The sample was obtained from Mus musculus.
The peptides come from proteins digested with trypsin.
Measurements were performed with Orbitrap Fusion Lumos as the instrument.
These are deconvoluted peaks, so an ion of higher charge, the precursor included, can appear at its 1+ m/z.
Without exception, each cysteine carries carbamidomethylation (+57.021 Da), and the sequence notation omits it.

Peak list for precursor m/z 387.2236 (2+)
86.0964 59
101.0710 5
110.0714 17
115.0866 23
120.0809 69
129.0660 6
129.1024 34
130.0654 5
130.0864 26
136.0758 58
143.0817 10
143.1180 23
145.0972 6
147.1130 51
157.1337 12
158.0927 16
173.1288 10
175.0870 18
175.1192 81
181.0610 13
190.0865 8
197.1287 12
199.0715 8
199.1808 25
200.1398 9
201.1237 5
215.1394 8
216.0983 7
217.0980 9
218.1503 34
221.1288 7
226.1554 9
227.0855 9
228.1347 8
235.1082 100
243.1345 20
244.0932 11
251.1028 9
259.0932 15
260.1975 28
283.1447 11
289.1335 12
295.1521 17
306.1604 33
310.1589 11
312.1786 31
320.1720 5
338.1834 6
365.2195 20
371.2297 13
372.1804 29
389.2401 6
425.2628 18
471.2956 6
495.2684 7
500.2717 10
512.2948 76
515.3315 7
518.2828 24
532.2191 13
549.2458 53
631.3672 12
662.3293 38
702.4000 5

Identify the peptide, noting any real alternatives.
AAIEEIK
P(correct): 98%

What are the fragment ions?
86.0964,imm. L/I
115.0866,a2
129.1024,y1-H2O
130.0864,y1-NH3
143.0817,b2
147.1130,y1
260.1975,y2
371.2297,y3-H2O
389.2401,y3
500.2717,y4-H2O
518.2828,y4
631.3672,y5
702.4000,y6

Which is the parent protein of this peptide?
Nucleolar protein 12 (Nol12, Q8BG17), residues 45 to 51 (other genes whose proteins hold it: 1).

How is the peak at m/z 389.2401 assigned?
The identity of the m/z 389.2401 peak is y3: the last 3 residues (EIK), charge 1+.

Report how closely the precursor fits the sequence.
The computed m/z is 387.2238; the error is therefore -0.5 ppm.